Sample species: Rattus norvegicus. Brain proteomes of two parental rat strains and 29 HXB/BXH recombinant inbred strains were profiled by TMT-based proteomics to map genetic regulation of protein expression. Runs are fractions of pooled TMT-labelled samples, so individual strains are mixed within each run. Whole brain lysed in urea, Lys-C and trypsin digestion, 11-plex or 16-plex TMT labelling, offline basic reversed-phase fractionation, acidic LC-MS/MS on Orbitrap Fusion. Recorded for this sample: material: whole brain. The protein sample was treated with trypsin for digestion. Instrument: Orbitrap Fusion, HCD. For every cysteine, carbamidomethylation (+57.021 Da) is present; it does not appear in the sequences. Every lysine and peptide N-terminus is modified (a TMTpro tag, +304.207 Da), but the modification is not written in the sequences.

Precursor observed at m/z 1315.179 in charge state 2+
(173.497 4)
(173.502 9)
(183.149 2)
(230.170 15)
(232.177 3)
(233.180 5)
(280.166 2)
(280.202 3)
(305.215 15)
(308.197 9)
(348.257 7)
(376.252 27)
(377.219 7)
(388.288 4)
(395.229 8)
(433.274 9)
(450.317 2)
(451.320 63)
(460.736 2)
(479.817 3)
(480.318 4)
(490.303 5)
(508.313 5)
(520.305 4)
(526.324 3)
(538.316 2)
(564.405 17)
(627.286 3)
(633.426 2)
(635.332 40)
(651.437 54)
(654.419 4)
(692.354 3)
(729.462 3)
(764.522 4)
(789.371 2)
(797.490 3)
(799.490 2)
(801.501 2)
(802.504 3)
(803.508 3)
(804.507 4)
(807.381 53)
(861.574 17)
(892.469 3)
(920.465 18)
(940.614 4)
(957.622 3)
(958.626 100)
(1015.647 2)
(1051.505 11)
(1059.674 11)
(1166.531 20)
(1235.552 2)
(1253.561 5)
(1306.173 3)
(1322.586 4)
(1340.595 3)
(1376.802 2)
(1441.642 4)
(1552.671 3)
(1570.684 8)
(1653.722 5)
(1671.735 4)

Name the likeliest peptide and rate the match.
1. AGSDGDIMDSSTETPPISIK: 99%

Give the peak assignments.
451.320	y1
564.405	y2
651.437	y3
764.522	y4
861.574	y5
958.626	y6
1059.674	y7
1376.802	y10
376.252	b1
433.274	b2
520.305	b3
635.332	b4
692.354	b5
807.381	b6
920.465	b7
1051.505	b8
1166.531	b9
1253.561	b10
1340.595	b11
1441.642	b12
1570.684	b13
1671.735	b14
633.426	y3-H2O
940.614	y6-H2O
789.371	b6-H2O
1235.552	b10-H2O
1322.586	b11-H2O
1552.671	b13-H2O
1653.722	b14-H2O
348.257	a1
892.469	a7
1306.173	precursor-H2O^2+
308.197	PPI internal
395.229	PPIS internal
508.313	PPISI internal
305.215	whole tag